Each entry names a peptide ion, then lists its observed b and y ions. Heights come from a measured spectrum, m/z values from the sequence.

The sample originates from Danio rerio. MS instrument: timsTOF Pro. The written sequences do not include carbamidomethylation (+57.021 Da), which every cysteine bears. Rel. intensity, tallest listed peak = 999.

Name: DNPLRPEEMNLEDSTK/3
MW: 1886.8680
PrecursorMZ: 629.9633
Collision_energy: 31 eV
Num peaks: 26
230.077 400 b2
248.160 693 y2
327.130 626 b3
335.193 693 y3
346.677 839 y6^2
403.698 400 y7^2
440.214 253 b4
450.219 813 y4
469.218 733 y8^2
476.230 826 b8^2
579.262 679 y5
596.315 240 b5
646.787 280 y11^2
655.314 866 b11^2
692.346 773 y6
693.368 386 b6
724.838 879 y12^2
781.380 373 y13^2
806.389 386 y7
822.410 266 b7
829.906 999 y14^2
937.430 533 y8
951.453 146 b8
1066.472 160 y9
1082.494 306 b9
1195.515 120 y10

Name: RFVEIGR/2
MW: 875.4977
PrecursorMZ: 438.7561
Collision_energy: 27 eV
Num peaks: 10
232.140 192 y2
304.177 85 b2
345.224 542 y3
403.245 188 b3
474.267 254 y4
532.288 999 b4
573.336 299 y5
645.372 159 b5
702.393 295 b6
720.404 170 y6

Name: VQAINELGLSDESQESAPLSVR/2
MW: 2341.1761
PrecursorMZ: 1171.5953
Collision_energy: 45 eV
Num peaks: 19
228.134 325 b2
274.187 284 y2
299.171 337 b3
361.219 438 y3
412.255 177 b4
474.303 396 y4
526.298 201 b5
571.356 999 y5
642.393 136 y6
655.341 219 b6
729.425 520 y7
768.425 260 b7
825.446 165 b8
858.468 355 y8
938.531 148 b9
1025.563 301 b10
1073.559 106 y10
1317.628 136 y12
1574.766 242 y15

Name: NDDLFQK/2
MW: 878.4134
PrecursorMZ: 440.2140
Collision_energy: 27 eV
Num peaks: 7
275.171 539 y2
345.104 872 b3
422.240 967 y3
458.188 333 b4
535.324 999 y4
650.351 650 y5
765.378 840 y6

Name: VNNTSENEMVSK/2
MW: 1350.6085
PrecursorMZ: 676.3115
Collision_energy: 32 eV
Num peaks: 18
214.119 859 b2
234.145 390 y2
328.162 669 b3
333.213 999 y3
429.209 789 b4
464.254 509 y4
516.241 380 b5
593.296 100 y5
645.284 509 b6
707.339 220 y6
759.327 340 b7
836.382 420 y7
888.369 200 b8
923.414 290 y8
1024.462 599 y9
1118.478 250 b10
1138.505 270 y10
1252.547 240 y11

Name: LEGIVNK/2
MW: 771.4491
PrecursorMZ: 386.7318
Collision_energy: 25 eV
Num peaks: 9
243.134 360 b2
261.156 556 y2
300.155 466 b3
360.224 999 y3
413.239 338 b4
473.308 511 y4
530.330 834 y5
626.351 218 b6
659.372 661 y6

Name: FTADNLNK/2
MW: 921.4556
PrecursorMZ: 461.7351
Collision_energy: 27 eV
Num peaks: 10
261.156 506 y2
374.240 645 y3
435.187 114 b4
488.283 303 y4
549.230 619 b5
603.310 582 y5
662.314 999 b6
674.347 139 y6
775.394 645 y7
776.357 228 b7

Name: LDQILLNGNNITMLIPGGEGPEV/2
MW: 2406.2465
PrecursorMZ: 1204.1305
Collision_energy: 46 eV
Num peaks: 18
344.182 682 y3
357.177 451 b3
401.203 298 y4
470.261 365 b4
530.246 394 y5
583.345 432 b5
587.267 250 y6
644.289 442 y7
696.429 577 b6
741.341 999 y8
810.472 346 b7
854.425 567 y9
867.493 423 b8
967.509 202 y10
1098.550 230 y11
1199.598 125 y12
1309.711 86 b12
1597.789 202 y16